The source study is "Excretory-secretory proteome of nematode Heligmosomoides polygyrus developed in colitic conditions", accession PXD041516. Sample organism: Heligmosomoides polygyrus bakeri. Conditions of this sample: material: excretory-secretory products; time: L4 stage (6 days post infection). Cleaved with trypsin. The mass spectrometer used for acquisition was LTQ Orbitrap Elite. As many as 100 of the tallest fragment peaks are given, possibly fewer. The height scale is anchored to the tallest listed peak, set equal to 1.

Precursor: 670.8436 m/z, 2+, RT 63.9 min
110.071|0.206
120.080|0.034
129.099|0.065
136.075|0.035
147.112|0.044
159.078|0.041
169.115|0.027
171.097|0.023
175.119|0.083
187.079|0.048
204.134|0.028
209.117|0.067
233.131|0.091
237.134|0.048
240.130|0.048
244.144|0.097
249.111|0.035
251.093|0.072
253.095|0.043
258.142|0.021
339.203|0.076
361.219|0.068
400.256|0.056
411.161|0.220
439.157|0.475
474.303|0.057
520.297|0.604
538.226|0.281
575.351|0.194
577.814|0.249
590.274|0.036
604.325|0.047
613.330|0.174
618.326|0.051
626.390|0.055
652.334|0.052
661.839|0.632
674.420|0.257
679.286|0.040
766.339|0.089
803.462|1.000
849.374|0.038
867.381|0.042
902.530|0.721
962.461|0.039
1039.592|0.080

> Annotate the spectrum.
y1 +R 175.119
y3 +VS 361.219
y4 +I 474.303
y5 +T 575.351
y6 +V 674.420
y7 +E 803.462
y8 +V 902.530
y9 +H 1039.592
y9++ 520.297
y10++ +N(deam) 577.814
y11++ +A 613.330
b4 439.157
b5 +V 538.226
b7 +EV 766.339
b8 +T 867.381
y11-H2O++ 604.325
b8-H2O 849.374
b9-H2O 962.461
a2 159.078
a4 411.161
prec-H2O++ 661.839
HV internal 237.134
N(deam)H internal 253.095
H immonium 110.071

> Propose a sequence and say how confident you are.
DAN(deam)HVEVTIVSR, probability 99%

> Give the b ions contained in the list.
b4, b5, b7 and b8.